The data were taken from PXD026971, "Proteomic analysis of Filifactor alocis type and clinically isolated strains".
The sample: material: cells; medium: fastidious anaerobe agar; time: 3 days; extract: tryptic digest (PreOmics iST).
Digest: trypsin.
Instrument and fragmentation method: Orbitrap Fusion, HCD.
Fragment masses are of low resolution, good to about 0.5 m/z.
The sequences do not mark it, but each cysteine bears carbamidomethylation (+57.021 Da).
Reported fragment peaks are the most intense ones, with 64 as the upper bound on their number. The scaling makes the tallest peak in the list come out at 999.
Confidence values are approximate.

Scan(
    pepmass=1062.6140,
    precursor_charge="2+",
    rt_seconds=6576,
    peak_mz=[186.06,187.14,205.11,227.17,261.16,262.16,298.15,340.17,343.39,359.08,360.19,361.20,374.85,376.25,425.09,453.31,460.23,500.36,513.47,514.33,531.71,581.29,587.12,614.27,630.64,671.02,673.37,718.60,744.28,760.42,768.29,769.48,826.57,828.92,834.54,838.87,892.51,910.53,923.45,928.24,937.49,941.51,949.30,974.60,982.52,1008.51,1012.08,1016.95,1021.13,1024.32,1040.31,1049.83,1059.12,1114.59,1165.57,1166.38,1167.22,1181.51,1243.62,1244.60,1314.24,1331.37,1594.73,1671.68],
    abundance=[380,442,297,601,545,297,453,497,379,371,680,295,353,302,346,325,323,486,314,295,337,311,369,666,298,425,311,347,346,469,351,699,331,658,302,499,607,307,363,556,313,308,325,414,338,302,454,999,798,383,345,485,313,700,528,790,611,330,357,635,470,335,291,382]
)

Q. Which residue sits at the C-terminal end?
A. K (lysine).

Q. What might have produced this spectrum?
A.
* LLIIAEDIEGEALATLVVNK, confident, 99%

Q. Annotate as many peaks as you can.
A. 227.17 (b2) | 261.16 (y2) | 340.17 (b3) | 360.19 (y3) | 453.31 (b4) | 673.37 (y6) | 744.28 (y7) | 768.29 (b7) | 1114.59 (y11) | 1243.62 (y12)

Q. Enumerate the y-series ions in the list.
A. y2, y3, y6, y7, y11 and y12.

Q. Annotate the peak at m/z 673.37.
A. m/z 673.37 represents y6, namely the last 6 residues (TLVVNK), charge 1+.

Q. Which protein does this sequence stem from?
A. Chaperonin GroEL (groEL, D6GT67), residues 245 to 264.

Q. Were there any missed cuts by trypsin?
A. None.